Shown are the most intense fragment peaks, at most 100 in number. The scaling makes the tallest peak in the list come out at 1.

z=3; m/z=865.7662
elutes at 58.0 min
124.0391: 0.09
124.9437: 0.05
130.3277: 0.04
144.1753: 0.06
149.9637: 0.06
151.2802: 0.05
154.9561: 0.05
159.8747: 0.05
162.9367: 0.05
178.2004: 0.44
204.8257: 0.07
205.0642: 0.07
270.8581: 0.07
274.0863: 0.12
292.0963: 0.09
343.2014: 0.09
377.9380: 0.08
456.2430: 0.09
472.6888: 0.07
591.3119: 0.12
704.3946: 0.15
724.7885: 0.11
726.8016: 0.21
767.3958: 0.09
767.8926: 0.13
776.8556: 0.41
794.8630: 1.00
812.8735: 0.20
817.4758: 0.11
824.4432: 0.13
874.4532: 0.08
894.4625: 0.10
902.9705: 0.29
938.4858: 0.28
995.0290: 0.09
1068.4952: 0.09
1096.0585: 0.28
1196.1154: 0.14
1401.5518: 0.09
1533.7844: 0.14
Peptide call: GM[Oxidation]SISDLAGTLSTDDLNALIAHAHR [high]
Molecular formula: C108H179N33O39S; Monoisotopic mass: 2594.2759 Da; Intensity explained: 39%; Bond coverage: 11 of 24; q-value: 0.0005; Organism: Rattus norvegicus; Measured neutral mass: 2594.277 Da
Fragment annotation:
  902.9705 y17(2+)
  938.4858 y18(2+)
  1096.0585 y21(2+)
  704.3946 y6
  1196.1154 y23(2+)
  1533.7844 y14
  767.8926 y14(2+)+i
  591.3119 y5
  274.0863 b3-18
  817.4758 y7
  894.4625 y17-17(2+)
  767.3958 y14(2+)
  995.0290 y19(2+)
  292.0963 b3
  874.4532 y16(2+)
  205.0642 b2

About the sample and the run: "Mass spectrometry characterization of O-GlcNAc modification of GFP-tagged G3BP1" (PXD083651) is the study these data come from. Species listed for the study: Homo sapiens and Rattus norvegicus. The study asks whether O-GlcNAcylation regulates stress granule formation in cardiomyocytes through the stress granule scaffold G3BP1. EGFP-tagged human G3BP1 was expressed in rat H9c2 cardiac cells, affinity purified, and the gel band was analysed by LC-MS/MS to map O-GlcNAc sites. Sample details: strain: H9c2; material: cardiomyoblast cells, GFP-Trap eluate gel band; genotype: overexpression of human EGFP-G3BP1 (adenovirus); dose: MOI 50; time: 24 h after transduction; medium: DMEM with 10% fetal bovine serum; extract: GFP-Trap pull-down, in-gel trypsin digest; fraction: gel bands a-b (~79 kDa doublet). The proteins were cleaved with trypsin. Instrument and fragmentation method: Orbitrap Fusion Lumos, HCD.